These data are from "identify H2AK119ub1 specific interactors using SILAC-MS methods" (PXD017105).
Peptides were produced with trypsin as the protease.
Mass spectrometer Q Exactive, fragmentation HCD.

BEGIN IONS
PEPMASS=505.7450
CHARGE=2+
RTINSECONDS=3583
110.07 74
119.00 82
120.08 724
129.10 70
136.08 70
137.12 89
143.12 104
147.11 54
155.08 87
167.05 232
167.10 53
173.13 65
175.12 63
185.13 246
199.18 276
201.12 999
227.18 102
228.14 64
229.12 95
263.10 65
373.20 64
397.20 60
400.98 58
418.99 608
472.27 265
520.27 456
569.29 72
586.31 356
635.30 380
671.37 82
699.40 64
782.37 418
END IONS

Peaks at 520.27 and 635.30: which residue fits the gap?
The interval measures 115.03 and matches aspartate (D), residue mass 115.03.

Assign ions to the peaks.
185.13: y1 +R[Label:13C(6)15N(4)] | 373.20: y3 +ST | 520.27: y4 +F | 635.30: y5 +D | 782.37: y6 +F | 229.12: b2 +DL | 201.12: a2 | 263.10: internal FD | 120.08: imm F

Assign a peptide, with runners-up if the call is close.
DLFDFSTR[Label:13C(6)15N(4)] [99%]